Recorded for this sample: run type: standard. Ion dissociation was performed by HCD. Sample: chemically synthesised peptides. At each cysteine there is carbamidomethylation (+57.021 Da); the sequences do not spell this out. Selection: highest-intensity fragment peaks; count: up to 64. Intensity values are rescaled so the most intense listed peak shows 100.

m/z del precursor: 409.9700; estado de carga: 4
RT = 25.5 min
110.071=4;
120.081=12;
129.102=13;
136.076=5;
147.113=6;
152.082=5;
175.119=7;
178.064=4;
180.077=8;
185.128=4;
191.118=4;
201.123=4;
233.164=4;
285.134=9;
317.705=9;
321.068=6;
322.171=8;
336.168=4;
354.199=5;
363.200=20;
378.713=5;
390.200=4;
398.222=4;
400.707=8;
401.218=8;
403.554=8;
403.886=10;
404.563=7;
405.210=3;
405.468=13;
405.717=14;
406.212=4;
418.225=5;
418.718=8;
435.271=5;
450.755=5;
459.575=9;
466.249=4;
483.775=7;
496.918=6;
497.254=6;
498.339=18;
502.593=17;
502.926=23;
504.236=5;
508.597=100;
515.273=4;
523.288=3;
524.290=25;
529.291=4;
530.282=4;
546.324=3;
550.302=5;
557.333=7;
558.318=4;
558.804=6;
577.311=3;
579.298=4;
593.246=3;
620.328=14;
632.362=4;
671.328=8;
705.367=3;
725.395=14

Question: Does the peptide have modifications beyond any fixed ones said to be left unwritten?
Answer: None.

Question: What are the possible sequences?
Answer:
* IFHSWLQPEKHSK | near certain

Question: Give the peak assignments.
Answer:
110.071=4 Imm-H;
120.081=12 Imm-F;
129.102=13 y1-18;
136.076=5 unassigned;
147.113=6 y1;
152.082=5 unassigned;
175.119=7 unassigned;
178.064=4 unassigned;
180.077=8 unassigned;
185.128=4 unassigned;
191.118=4 unassigned;
201.123=4 unassigned;
233.164=4 a2;
285.134=9 internal-FH;
317.705=9 unassigned;
321.068=6 unassigned;
322.171=8 unassigned;
336.168=4 b5^2;
354.199=5 y6-18^2;
363.200=20 y6^2;
378.713=5 unassigned;
390.200=4 unassigned;
398.222=4 b3;
400.707=8 unassigned;
401.218=8 unassigned;
403.554=8 unassigned;
403.886=10 unassigned;
404.563=7 unassigned;
405.210=3 unassigned;
405.468=13 p-18^4;
405.717=14 p-17^4;
406.212=4 unassigned;
418.225=5 y7-18^2;
418.718=8 y7-17^2;
435.271=5 unassigned;
450.755=5 unassigned;
459.575=9 y11^3;
466.249=4 unassigned;
483.775=7 y8^2;
496.918=6 unassigned;
497.254=6 unassigned;
498.339=18 unassigned;
502.593=17 unassigned;
502.926=23 unassigned;
504.236=5 unassigned;
508.597=100 y12^3;
515.273=4 unassigned;
523.288=3 unassigned;
524.290=25 unassigned;
529.291=4 unassigned;
530.282=4 unassigned;
546.324=3 unassigned;
550.302=5 unassigned;
557.333=7 unassigned;
558.318=4 unassigned;
558.804=6 unassigned;
577.311=3 unassigned;
579.298=4 unassigned;
593.246=3 unassigned;
620.328=14 y10^2;
632.362=4 unassigned;
671.328=8 b5;
705.367=3 unassigned;
725.395=14 y6

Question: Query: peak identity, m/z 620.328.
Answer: You are looking at y10^2 at m/z 620.328, which corresponds to the last 10 residues (SWLQPEKHSK), charge 2+.